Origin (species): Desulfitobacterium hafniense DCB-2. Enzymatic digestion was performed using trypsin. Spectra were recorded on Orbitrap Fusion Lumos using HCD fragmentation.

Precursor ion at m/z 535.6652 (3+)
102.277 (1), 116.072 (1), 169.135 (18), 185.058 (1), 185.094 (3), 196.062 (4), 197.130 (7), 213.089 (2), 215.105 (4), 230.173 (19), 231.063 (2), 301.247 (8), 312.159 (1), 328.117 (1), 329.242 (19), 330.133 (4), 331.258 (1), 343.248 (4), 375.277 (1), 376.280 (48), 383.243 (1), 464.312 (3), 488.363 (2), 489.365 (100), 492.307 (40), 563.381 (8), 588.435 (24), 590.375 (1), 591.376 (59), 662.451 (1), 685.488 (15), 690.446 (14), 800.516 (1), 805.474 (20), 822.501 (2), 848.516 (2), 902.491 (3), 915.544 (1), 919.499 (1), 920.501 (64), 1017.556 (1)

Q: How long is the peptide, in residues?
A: The peptide is 10 residues long.

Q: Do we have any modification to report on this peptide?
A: Yes, record a TMT 6/10/11-plex tag on the N-terminus and a TMT 6/10/11-plex tag on K10.

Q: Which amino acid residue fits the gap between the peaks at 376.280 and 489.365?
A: With a residue mass of 113.084, leucine or isoleucine (L/I) matches the gap of 113.085.

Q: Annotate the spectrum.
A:
mz,ion
169.135,int(PV-CO)
185.094,int(DP-CO)
197.130,int(PV)
213.089,int(DP)
215.105,int(VD)
230.173,tag ion
231.063,int(DD)
301.247,a1
312.159,int(DPV)
328.117,int(DDP)
329.242,b1
330.133,int(VDD)
343.248,y4²⁺
376.280,y1
464.312,a2
489.365,y2
492.307,b2
563.381,a3
588.435,y3
591.376,b3
662.451,a4
685.488,y4
690.446,b4
800.516,y5
805.474,b5
902.491,b6-H2O
915.544,y6
920.501,b6
1017.556,b7

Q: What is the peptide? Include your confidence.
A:
  (+229.16)-VYVVDDPVLK(+229.16) - very strong, 99%

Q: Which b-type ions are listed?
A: b1, b2, b3, b4, b5, b6 and b7.

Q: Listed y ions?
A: y1, y2, y3, y4, y5 and y6.

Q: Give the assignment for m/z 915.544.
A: m/z 915.544, ion y6, the last 6 residues (DDPVLK), charge 1+.